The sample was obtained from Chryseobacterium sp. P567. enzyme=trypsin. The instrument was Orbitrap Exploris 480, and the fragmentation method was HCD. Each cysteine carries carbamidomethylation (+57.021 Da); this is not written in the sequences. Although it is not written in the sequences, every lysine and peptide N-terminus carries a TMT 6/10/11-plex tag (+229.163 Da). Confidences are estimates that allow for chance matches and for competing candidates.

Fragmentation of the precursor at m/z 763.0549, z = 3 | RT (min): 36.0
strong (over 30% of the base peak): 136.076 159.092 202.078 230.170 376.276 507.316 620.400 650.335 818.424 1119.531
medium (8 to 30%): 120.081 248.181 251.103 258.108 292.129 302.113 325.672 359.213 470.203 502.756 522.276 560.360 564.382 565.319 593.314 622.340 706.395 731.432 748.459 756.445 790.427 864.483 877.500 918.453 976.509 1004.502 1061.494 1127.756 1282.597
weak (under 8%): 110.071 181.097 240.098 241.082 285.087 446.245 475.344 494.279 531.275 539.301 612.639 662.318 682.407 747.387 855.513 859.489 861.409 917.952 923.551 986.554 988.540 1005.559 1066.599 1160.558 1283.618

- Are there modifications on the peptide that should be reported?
  None to report.

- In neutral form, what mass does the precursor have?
  Neutral mass: 2286.143 Da; formula: (m/z − 1.00728) × 3.

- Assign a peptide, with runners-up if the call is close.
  {"EYQPAWDYQEQLMK": "very high, 99%"}

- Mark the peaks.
  650.335 = b3; 507.316 = y2; 376.276 = y1; 136.076 = imm. Y; 818.424 = b5; 230.170 = tag ion; 1119.531 = b7; 620.400 = y3; 159.092 = imm. W; 877.500 = y5; 748.459 = y4; 470.203 = int(PAWD); 522.276 = b2; 359.213 = b1; 1004.502 = b6; 258.108 = int(QE); 731.432 = y4-NH3; 622.340 = a3; 790.427 = a5; 302.113 = int(WD); 976.509 = a6; 292.129 = int(YQ); 1282.597 = b8; 988.540 = y6-NH3; 240.098 = int(QE-H2O); 747.387 = b4; 1005.559 = y6; 494.279 = a2; 859.489 = y5-H2O

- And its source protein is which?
  Octanoyltransferase (lipB, A0A411DLQ5, Chryseobacterium indologenes), residues 18 to 31.

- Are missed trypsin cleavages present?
  None.

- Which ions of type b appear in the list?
  b1, b2, b3, b4, b5, b6, b7 and b8.